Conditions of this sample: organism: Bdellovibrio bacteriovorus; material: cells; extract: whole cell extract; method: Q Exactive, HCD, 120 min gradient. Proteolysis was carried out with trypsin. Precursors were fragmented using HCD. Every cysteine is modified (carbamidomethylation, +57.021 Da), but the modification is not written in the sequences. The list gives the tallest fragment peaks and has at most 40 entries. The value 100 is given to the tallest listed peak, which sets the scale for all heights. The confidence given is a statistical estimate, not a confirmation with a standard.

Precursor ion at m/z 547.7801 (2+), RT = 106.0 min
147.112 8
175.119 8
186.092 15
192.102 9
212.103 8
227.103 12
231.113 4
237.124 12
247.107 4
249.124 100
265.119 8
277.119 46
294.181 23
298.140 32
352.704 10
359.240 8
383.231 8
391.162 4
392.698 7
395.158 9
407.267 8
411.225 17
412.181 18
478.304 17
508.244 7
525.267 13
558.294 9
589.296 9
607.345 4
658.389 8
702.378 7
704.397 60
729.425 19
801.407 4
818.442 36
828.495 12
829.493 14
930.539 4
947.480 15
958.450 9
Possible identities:
- FENPEALFK - almost certain, 99%
Calculated monoisotopic mass: 1093.5444 Da; Share of listed intensity explained: 69%; Backbone bonds with an ion: 8 of 8; Neutral mass: 1093.546 Da; Residues whose order the peaks leave open: none
Fragment matches: y1 (147.112), internal NP (212.103), internal PE (227.103), a2 (249.124), b2 (277.119), y2 (294.181), internal PEA (298.140), y6^2 (352.704), b3 (391.162), y3 (407.267), internal PEAL (411.225), internal NPEA (412.181), y4 (478.304), internal PEALF (558.294), y5 (607.345), y6 (704.397), y7-NH3 (801.407), y7 (818.442), y8 (947.480)